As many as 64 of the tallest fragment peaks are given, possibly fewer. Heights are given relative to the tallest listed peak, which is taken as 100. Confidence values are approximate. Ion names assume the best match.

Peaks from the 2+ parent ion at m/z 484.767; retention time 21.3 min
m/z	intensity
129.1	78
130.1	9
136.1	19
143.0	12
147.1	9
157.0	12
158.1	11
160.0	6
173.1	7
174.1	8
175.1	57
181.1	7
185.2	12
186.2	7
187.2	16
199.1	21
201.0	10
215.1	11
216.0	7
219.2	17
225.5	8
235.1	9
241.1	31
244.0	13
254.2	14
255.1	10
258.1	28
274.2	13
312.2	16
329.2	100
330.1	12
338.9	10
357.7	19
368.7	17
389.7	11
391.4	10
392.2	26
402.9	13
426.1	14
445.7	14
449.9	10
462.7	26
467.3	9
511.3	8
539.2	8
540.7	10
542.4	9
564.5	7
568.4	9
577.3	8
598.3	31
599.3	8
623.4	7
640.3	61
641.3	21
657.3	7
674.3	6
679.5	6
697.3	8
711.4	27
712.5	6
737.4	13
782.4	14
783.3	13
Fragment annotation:
175.1,y1
329.2,y3
598.3,y6
711.4,y7
258.1,b2
640.3,b6
697.3,b7
254.2,y2-H2O
241.1,b2-NH3
623.4,b6-NH3
679.5,b7-H2O
599.3,y6+i
641.3,b6+i
712.5,y7+i
Suggested sequence: TRLPGDGPR
ID confidence: 99%
Modifications: none; Formula: C40H69N15O13; Monoisotopic mass: 967.5199 Da; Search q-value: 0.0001; Neutral mass: 967.519 Da; Order not shown by the fragments: T1-R2, P4-D6

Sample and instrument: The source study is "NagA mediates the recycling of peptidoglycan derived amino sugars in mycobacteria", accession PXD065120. The origin of the sample is Mycolicibacterium smegmatis. Conditions of this sample: material: whole cells; medium: Middlebrook 7H9; time: mid-exponential phase (OD600 0.8); genotype: wild type. enzyme=trypsin. MS/MS acquired on Orbitrap Fusion. MS2 resolution: low (0.5 m/z tolerance).